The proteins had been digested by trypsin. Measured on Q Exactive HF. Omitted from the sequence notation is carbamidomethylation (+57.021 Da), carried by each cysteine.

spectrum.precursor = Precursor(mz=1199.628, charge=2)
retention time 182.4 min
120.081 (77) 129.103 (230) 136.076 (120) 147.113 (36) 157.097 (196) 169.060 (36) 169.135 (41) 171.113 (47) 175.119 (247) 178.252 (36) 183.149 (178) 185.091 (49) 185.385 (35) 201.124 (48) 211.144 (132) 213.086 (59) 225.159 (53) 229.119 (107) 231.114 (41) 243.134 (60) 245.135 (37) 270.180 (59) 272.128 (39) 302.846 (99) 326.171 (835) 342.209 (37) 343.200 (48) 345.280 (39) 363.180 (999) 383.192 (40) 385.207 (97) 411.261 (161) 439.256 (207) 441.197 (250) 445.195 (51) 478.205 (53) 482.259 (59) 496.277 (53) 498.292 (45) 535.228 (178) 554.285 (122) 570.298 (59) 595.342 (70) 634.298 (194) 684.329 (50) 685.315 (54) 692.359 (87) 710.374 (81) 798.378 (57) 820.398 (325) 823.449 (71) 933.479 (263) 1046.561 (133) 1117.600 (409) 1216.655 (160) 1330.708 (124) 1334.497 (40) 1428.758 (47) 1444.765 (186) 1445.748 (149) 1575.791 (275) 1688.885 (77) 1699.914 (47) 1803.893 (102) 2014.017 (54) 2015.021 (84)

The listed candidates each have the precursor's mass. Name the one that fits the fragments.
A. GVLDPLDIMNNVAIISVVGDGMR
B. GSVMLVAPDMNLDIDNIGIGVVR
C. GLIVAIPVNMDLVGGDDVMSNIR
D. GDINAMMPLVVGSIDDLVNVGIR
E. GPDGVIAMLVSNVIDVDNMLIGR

A, sequence GVLDPLDIMNNVAIISVVGDGMR.

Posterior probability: 99%
Annotation: 175.119 -> y1; 363.180 -> y3; 478.205 -> y4; 535.228 -> y5; 634.298 -> y6; 820.398 -> y8; 933.479 -> y9; 1046.561 -> y10; 1117.600 -> y11; 1216.655 -> y12; 1330.708 -> y13; 1444.765 -> y14; 1575.791 -> y15; 1688.885 -> y16; 1803.893 -> y17; 2014.017 -> y19; 157.097 -> b2; 270.180 -> b3; 385.207 -> b4; 482.259 -> b5; 595.342 -> b6; 710.374 -> b7; 823.449 -> b8; 692.359 -> b7-H2O; 129.103 -> a2; 171.113 -> int. VA; 183.149 -> int. PL-CO; 185.091 -> int. DP-CO; 201.124 -> int. IS; 211.144 -> int. PL; 213.086 -> int. DP; 229.119 -> int. LD; 326.171 -> int. LDP; 439.256 -> int. LDPL; 441.197 -> int. DPLD; 570.298 -> int. PLDIM; 2015.021 -> y19 13C